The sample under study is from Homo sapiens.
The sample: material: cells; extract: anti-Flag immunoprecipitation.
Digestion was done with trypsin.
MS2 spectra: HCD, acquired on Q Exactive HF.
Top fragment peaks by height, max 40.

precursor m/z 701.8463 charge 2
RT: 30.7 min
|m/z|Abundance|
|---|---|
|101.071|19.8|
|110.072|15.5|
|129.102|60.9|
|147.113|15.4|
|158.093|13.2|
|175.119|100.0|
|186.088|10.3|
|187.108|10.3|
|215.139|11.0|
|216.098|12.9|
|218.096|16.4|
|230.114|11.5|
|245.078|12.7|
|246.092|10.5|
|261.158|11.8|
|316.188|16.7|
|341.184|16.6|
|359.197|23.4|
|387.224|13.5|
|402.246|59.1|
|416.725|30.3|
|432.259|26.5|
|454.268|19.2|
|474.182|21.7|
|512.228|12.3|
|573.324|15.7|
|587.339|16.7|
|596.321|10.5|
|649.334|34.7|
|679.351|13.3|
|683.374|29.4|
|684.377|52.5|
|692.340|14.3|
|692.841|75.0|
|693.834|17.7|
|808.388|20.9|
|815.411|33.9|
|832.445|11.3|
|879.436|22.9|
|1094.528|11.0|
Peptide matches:
1. GQQQEPGRYPSR [90%]
Mods: none
Precursor error: +2.2 ppm
Bond coverage: 3 of 11
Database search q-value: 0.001
Taxon: Homo sapiens
Order not shown by the fragments: G1-Q2, Q3-E5, P6-S11
Peaks accounted for: imm. Q = 101.071 | a2 = 158.093 | y1 = 175.119 | b2 = 186.088 | y7^2 = 416.725 | prec-H2O^2 = 692.841 | y7-NH3 = 815.411 | y7 = 832.445